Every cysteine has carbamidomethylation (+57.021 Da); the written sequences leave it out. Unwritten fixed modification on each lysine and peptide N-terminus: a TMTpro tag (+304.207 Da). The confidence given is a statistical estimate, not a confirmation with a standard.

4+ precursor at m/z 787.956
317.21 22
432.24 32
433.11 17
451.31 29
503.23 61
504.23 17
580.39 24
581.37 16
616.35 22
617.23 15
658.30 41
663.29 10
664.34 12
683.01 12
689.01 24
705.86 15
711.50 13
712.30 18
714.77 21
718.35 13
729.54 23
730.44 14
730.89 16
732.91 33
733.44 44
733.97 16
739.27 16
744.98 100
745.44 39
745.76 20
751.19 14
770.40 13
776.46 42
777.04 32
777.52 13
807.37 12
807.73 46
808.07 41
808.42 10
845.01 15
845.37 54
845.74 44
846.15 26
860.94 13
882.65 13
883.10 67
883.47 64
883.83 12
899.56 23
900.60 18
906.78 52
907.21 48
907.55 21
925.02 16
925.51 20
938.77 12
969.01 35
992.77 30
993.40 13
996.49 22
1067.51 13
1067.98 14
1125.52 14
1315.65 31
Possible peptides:
1. KIDTLTALSPAQSESVLGLLADAAR | 90%
PTMs: only the fixed ones
Molecular formula: C126[13C]14H240N32[15N]4O44
Explained intensity: 21%
Bonds covered: 10 of 24
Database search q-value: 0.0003
From protein: Mycothiol acetyltransferase (mshD, A0A291QAJ3)
Protein positions: 18-42
Neutral mass: 3147.795 Da
Order not fixed by the main ion series: K1-L8, A11-Q12, S13-V16, L17-G18, A23-R25
Fragment ions:
ion	m/z
y3	317.21
y4	432.24
y5	503.23
y5 isotope	504.23
y6	616.35
y7-H2O	711.50
y7	729.54
y7 isotope	730.44
b8^2+	733.44
y15^2+	751.19
b9^2+	776.46
y9 or y18^2+	899.56
b12^2+	925.02
b16^2+	1125.52

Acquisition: The sample was obtained from Streptomyces formicae. Sample details: material: whole-cell biomass; medium: SFM agar; time: 5 days growth. For digestion, trypsin was used. These are CID spectra acquired on Orbitrap Eclipse. Fragment tolerance: 0.5 m/z.